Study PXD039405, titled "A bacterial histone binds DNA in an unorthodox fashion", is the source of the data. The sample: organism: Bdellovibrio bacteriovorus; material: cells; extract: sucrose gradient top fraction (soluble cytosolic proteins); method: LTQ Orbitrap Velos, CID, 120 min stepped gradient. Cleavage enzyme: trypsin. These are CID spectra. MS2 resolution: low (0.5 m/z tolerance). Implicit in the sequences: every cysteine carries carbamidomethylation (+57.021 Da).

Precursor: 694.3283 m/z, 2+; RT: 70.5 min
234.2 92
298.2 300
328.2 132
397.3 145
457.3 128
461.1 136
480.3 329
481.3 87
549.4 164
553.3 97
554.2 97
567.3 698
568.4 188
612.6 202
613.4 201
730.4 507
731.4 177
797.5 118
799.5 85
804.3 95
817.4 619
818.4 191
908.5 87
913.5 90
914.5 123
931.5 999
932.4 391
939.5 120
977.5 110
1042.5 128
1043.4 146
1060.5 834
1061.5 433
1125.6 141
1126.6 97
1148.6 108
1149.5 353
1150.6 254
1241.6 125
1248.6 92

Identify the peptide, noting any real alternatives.
AGAQENSYSSFVK
Match probability: 99%

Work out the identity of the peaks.
328.2: b4, 457.3: b5, 480.3: y4, 481.3: y4 13C, 549.4: y5-18, 553.3: b6-18, 567.3: y5, 568.4: y5 13C, 730.4: y6, 731.4: y6 13C, 799.5: y7-18, 804.3: b8-17, 817.4: y7, 818.4: y7 13C, 908.5: b9, 913.5: y8-18, 914.5: y8-17, 931.5: y8, 932.4: y8 13C, 977.5: b10-18, 1042.5: y9-18, 1043.4: y9-17, 1060.5: y9, 1061.5: y9 13C, 1125.6: b11-17, 1126.6: b11-17 13C, 1241.6: b12

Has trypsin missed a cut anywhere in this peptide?
Zero missed sites.